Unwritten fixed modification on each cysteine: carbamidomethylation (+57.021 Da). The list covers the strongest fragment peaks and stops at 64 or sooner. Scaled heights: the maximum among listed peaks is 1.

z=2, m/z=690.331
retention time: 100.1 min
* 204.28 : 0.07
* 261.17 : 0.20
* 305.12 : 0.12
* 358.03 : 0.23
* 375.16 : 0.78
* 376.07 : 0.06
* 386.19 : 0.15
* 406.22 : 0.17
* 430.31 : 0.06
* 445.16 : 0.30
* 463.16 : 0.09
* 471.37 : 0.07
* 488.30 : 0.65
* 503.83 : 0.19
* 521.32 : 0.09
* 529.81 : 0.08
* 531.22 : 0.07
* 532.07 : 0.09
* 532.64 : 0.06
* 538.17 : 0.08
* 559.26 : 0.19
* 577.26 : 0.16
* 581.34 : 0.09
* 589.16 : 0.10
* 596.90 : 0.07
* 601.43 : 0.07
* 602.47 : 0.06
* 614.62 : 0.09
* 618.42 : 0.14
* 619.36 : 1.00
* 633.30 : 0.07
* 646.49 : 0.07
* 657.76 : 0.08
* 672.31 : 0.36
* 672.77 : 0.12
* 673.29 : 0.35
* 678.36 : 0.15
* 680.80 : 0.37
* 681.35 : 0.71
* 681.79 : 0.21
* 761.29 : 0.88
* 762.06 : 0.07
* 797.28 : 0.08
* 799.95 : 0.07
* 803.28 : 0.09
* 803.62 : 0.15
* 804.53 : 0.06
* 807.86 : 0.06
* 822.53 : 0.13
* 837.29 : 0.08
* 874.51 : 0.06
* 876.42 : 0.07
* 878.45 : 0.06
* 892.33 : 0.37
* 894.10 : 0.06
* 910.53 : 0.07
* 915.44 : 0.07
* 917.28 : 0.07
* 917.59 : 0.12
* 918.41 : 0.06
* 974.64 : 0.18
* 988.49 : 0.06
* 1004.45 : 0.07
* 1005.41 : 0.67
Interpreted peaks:
y2+ +GK: 204.28
y3+ +G: 261.17
y4+ +N: 375.16
y5+ +I: 488.30
y6+ +M: 619.36
y8+ +LA: 803.62
y9+ +N: 917.59
y10+ +G: 974.64
b2+ +(fo)-FE: 305.12
b3+ +T: 406.22
b4+ +G: 463.16
b5+ +N: 577.26
b7+ +LA: 761.29
b8+ +M: 892.33
b9+ +I: 1005.41
y5-NH3+: 471.37
b4-H2O+: 445.16
b5-H2O+: 559.26
b6-H2O+: 672.31
b8-H2O+: 874.51
b9-NH3+: 988.49
precursor-H2O++: 681.35
y4+ isotope: 376.07
y8+ isotope: 804.53
y9+ isotope: 918.41
Interpretation: (fo)-FETGNLAMINGGK
Conf.: 0.90
Alternatives: none found
Elemental formula: C59H94N16O20S
Cleavages seen: 9 of 12
Protein: 40S ribosomal protein S4 (AB1Y20_009861, A0AB34K5G3)
Position in protein: 175-187
Protein's organism: Prymnesium parvum
Observed mass: 1378.647 Da

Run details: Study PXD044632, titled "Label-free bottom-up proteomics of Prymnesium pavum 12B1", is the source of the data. Sample origin: Prymnesium parvum. Recorded for this sample: strain: 12B1; material: lyophilized cell pellet; extract: tryptic peptides (urea/SDS lysate). Proteolysis: trypsin. Instrument and fragmentation method: Orbitrap Fusion, CID. Fragment tolerance: 0.5 m/z.